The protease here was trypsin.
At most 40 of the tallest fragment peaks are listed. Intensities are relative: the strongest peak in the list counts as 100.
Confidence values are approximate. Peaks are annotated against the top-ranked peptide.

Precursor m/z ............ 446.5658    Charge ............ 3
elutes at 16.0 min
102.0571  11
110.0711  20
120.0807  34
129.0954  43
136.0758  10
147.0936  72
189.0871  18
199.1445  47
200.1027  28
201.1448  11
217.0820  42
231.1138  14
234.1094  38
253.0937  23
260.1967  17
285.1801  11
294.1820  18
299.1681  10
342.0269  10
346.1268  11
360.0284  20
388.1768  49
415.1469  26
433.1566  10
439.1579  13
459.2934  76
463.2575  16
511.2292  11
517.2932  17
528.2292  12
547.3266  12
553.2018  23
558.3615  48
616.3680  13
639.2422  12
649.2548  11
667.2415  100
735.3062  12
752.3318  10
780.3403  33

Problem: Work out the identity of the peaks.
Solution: y(2) +LK at 260.1967, y(5) +GAA at 459.2934, y(6) +V at 558.3615, b(2) +DH at 253.0937, b(4) +GE at 439.1579, b(6) +GG at 553.2018, b(7) +N at 667.2415, int(GAA) at 200.1027, imm. H at 110.0711

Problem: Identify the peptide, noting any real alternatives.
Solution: DHGEGGNIVGAALK
Confidence: 0.99

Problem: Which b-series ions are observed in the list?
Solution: b2, b4, b6 and b7.

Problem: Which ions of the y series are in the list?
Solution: y2, y5 and y6.

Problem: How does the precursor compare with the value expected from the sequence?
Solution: The deviation from the calculated m/z of 446.5651 is +1.5 ppm.